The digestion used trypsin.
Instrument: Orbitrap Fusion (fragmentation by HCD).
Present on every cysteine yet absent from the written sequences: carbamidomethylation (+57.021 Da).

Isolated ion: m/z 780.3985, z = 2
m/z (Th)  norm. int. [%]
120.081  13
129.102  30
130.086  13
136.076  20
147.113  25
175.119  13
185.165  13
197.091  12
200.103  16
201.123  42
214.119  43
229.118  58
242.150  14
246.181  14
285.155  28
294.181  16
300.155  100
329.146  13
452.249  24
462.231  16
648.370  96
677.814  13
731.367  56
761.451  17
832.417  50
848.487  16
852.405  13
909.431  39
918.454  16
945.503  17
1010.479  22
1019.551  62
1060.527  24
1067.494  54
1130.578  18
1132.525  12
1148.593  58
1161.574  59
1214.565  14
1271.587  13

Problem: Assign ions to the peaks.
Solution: 300.155 [b3+], 1161.574 [y12+], 229.118 [b2+], 731.367 [y8+], 832.417 [y9+], 201.123 [a2+], 129.102 [y1-H2O+], 147.113 [y1+], 1060.527 [y11+], 945.503 [y10+], 462.231 [y5+], 130.086 [y1-NH3+]

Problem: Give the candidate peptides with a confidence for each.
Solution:
#1 DLAVTDITPTASNGGK, 99%

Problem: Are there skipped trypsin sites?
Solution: It has none.